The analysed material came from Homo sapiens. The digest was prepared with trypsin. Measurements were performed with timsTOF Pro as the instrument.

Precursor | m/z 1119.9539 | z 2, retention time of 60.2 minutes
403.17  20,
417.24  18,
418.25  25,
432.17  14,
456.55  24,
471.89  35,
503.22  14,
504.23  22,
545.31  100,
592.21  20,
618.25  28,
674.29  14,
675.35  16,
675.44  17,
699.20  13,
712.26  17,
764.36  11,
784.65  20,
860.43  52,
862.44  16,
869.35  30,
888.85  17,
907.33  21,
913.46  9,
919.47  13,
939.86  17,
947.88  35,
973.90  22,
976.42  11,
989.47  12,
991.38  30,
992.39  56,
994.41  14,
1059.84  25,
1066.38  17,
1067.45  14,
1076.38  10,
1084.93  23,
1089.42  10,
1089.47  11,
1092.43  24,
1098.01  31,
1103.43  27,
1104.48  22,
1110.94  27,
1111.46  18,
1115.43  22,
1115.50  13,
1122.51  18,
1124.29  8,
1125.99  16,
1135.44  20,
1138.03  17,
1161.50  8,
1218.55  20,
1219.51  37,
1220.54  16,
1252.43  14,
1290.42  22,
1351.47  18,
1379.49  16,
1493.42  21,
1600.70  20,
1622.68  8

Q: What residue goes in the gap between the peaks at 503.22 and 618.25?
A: It works out to 115.03, which fits aspartate (D) (residue mass 115.03).

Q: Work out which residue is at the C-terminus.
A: R, that is, arginine.

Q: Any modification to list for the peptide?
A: Yep: propionamide on C7.

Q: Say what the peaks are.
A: 545.31 [y4], 860.43 [y6], 947.88 [y16++], 991.38 [y17++], 618.25 [b6], 1110.94 [parent-H2O++], 1104.48 [y8], 907.33 [b8], 1218.55 [y10], 1111.46 [parent-NH3++], 417.24 [y3], 888.85 [y15-NH3++], 1379.49 [b13], 503.22 [b5], 989.47 [y7], 1161.50 [y9]

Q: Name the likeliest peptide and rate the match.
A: {"AWSTGDC(pam)DNGGDEWEQEIR": "confident"}